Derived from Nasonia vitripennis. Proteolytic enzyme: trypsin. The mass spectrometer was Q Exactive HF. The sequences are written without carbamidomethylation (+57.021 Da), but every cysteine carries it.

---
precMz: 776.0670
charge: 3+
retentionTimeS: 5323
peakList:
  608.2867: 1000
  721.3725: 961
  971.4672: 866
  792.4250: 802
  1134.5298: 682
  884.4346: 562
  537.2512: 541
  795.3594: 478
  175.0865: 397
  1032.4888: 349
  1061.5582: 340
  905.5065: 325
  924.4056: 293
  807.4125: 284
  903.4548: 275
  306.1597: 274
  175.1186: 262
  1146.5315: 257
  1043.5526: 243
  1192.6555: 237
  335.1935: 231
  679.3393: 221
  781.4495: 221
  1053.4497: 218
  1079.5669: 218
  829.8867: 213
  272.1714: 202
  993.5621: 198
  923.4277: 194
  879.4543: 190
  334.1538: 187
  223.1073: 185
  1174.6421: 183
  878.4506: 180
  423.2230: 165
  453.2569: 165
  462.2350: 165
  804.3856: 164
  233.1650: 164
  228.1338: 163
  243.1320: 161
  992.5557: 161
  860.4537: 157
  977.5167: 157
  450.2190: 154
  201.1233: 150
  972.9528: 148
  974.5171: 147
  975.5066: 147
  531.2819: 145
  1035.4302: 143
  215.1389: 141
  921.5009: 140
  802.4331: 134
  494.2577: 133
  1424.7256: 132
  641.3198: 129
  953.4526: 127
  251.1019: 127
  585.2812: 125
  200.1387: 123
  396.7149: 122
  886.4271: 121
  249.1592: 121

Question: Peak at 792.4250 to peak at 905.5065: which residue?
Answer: A residue mass of 113.0841, that of leucine or isoleucine (L/I), matches the observed gap of 113.0815.

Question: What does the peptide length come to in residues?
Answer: The peptide has 22 residues.

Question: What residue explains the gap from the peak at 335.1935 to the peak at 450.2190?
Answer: Peak-to-peak difference 115.0255; matches aspartate (D), residue mass 115.0269.

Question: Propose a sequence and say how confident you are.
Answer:
* APPVEQGILSSLYSYIASDTSK, confident

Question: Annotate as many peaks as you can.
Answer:
201.12 → LS internal
223.11 → YS-CO internal
251.10 → YS internal
335.19 → y3
423.22 → PPVE internal
450.22 → y4
494.26 → b5
537.25 → y5
608.29 → y6
679.34 → b7
721.37 → y7
792.43 → b8
884.43 → y8
905.51 → b9
953.45 → y9-H2O
971.47 → y9
975.51 → b10-NH3
1061.56 → b11-H2O
1079.57 → b11
1134.53 → y10
1174.64 → b12-H2O
1192.66 → b12
Another precursor seems to contribute: GVQYLNEIKDSVVAGFQWAAK/3 at m/z 775.08, with b7 804.39, y7 807.41, y8 878.45, y9 977.52